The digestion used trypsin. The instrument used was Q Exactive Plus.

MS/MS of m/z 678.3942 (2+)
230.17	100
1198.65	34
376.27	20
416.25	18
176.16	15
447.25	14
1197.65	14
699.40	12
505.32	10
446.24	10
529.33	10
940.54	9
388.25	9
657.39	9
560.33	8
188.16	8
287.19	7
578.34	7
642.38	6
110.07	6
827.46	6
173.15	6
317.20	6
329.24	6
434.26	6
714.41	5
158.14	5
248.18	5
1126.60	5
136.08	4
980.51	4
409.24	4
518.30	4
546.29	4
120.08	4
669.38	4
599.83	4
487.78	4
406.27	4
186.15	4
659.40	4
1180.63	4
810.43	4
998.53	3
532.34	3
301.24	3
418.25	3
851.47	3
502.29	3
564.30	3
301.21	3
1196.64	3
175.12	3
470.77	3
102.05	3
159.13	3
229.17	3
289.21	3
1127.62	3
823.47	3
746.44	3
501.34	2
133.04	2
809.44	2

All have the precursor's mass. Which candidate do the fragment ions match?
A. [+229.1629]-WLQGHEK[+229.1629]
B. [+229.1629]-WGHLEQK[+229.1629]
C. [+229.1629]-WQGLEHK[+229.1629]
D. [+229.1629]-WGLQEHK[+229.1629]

A ([+229.1629]-WLQGHEK[+229.1629]).

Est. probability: 99%
Annotation: [(102.05, "imm. E"), (110.07, "imm. H"), (230.17, "cleaved tag"), (376.27, "y1"), (388.25, "a1"), (416.25, "b1"), (470.77, "y6²⁺"), (501.34, "a2"), (505.32, "y2"), (529.33, "b2"), (642.38, "y3"), (657.39, "b3"), (669.38, "p-H2O²⁺"), (699.40, "y4"), (714.41, "b4"), (809.44, "y5-H2O"), (810.43, "y5-NH3"), (823.47, "a5"), (827.46, "y5"), (851.47, "b5"), (940.54, "y6"), (980.51, "b6")]